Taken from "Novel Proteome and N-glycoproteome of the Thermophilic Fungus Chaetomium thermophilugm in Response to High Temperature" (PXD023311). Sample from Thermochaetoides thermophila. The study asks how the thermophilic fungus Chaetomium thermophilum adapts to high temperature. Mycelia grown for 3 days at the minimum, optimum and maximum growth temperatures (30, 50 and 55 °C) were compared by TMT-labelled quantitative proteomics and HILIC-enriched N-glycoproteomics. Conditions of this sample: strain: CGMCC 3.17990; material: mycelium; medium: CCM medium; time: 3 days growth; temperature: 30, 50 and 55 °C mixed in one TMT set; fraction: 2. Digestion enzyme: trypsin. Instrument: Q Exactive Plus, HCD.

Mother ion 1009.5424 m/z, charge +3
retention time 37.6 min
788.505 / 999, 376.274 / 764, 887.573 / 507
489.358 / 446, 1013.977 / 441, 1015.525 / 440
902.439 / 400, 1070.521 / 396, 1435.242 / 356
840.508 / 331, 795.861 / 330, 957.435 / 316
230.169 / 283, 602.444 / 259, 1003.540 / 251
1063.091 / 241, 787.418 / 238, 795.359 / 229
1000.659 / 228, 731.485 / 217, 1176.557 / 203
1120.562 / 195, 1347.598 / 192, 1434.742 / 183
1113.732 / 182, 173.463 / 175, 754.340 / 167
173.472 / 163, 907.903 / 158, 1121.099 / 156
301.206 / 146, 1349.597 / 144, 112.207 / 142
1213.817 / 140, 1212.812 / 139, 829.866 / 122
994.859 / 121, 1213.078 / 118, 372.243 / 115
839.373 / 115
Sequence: no confident match
Neutral mass: 3025.605 Da